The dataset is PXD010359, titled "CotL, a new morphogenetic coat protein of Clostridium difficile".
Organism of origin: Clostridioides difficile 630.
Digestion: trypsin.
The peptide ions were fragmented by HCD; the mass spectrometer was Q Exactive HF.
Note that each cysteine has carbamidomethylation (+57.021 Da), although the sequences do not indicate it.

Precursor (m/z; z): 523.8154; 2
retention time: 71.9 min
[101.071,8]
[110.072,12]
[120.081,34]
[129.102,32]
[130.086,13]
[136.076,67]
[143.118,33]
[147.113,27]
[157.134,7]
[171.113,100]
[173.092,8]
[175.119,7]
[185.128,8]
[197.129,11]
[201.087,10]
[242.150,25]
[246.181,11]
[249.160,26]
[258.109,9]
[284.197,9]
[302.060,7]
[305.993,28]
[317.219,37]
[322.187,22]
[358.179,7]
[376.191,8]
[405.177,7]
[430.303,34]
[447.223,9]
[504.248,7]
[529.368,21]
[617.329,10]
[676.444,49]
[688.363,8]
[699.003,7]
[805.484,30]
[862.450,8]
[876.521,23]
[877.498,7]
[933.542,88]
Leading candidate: LGAEFVIAVK - confident
PTMs: none; Protein: Aspartate--tRNA ligase (aspS, Q183H4); Precursor neutral mass: 1045.616 Da; Residues whose order the peaks leave open: none
Fragment assignments: b_2 at 171.11, y_9 at 933.54, y_6 at 676.44, y_3 at 317.22, imm(F) at 120.08, y_4 at 430.30, a_2 at 143.12, y_1-18 at 129.10, y_7 at 805.48, y_1 at 147.11, b_3 at 242.15, y_8 at 876.52, y_5 at 529.37, y_1-17 at 130.09, y_2 at 246.18, internal AE at 201.09, b_6 at 617.33, internal GAE at 258.11, internal VIA at 284.20, internal AEFV at 447.22, internal AE-28 at 173.09, internal IA at 185.13, internal IA-28 at 157.13, internal GAEF at 405.18